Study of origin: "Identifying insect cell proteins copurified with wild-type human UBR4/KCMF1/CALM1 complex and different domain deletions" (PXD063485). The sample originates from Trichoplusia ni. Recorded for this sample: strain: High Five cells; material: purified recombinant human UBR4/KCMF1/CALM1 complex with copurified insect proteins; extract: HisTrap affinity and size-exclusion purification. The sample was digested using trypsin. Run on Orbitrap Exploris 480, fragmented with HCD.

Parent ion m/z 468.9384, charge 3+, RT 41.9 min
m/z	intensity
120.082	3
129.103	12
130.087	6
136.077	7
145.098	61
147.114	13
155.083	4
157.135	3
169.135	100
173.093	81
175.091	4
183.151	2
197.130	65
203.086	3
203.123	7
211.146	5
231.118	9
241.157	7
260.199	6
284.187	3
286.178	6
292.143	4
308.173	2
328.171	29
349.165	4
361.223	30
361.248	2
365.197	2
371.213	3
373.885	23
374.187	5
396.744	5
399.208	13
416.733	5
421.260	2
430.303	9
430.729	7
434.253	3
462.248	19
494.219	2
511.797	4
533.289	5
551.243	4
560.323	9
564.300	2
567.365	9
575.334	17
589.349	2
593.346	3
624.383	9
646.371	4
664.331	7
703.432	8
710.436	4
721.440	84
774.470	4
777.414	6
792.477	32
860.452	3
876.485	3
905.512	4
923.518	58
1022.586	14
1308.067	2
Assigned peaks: 147.114 is y1, 260.199 is y2, 430.303 is y4, 567.365 is y5, 284.187 is y5(2+), 624.383 is y6, 721.440 is y7, 361.223 is y7(2+), 792.477 is y8, 396.744 is y8(2+), 923.518 is y9, 1022.586 is y10, 511.797 is y10(2+), 560.323 is y11(2+), 373.885 is y11(3+), 173.093 is b2, 286.178 is b3, 129.103 is y1-H2O, 130.087 is y1-NH3, 155.083 is b2-H2O, 145.098 is a2, 169.135 is internal PV-CO, 175.091 is internal MA-CO, 183.151 is internal IP-CO, 197.130 is internal PV, 203.086 is internal MA, 203.123 is internal VM-CO, 211.146 is internal IP, 231.118 is internal VM, 292.143 is internal PGH, 308.173 is internal HGI, 328.171 is internal PVM, 349.165 is internal PGHG, 365.197 is internal GHGI, 399.208 is internal PVMA, 421.260 is internal HGII, 462.248 is internal PGHGI, 575.334 is internal PGHGII
Call: TAIPVMAPGHGIIK
Conf.: 99%
Other possibilities: none
Mods: none; Elemental formula: C64H109N17O16S; Error: -1.8 ppm; Explained intensity: 88%; Backbone bonds with an ion: 11 of 13; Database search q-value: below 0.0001; Source protein: Dihydrolipoyllysine-residue succinyltransferase component of 2-oxoglutarate dehydrogenase complex, mitochondrial (LOC113492358, A0A7E5VBH2); Measured neutral mass: 1403.793 Da; Residues whose order the peaks leave open: T1-A2, G11-I12